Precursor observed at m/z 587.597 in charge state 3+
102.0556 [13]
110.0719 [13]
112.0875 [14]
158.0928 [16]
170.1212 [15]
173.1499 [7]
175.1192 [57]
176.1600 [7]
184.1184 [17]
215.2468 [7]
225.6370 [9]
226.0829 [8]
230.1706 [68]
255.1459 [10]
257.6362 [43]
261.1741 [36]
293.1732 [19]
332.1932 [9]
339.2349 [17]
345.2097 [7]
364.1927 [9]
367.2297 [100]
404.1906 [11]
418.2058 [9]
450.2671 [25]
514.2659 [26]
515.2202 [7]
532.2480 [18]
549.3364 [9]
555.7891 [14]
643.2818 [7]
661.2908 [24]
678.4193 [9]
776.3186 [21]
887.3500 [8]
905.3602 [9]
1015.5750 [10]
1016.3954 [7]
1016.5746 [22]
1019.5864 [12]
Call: (+229.16)-HM(+15.99)VNEEDENQDR [99%]
Modified residues: a TMT 6/10/11-plex tag on the N-terminus and oxidation on M2; Molecular formula: C66[13C]4H110N21[15N]O29S; Backbone bonds with an ion: 9 of 11; Species: Mus musculus; Residues whose order the peaks leave open: V3-N4, Q10-D11
Peak identities: E immonium = 102.0556, H immonium = 110.0719, R-NH3 immonium = 112.0875, y1-NH3 = 158.0928, y1 = 175.1192, b1++ = 184.1184, intact tag = 230.1706, b2++ = 257.6362, a1 = 339.2349, b4++ = 364.1927, b1 = 367.2297, y3 = 418.2058, b2-CH4SO = 450.2671, b2 = 514.2659, y4-NH3 = 515.2202, y4 = 532.2480, b3-CH4SO = 549.3364, y5-H2O = 643.2818, y5 = 661.2908, y6 = 776.3186, y7-H2O = 887.3500, y7 = 905.3602, y8-H2O = 1016.3954

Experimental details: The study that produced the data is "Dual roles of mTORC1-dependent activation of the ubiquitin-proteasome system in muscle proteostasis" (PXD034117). Sample species: Mus musculus. Conditions of this sample: material: skeletal muscle. Enzymatic digestion was performed using trypsin. Spectra were acquired on Q Exactive HF.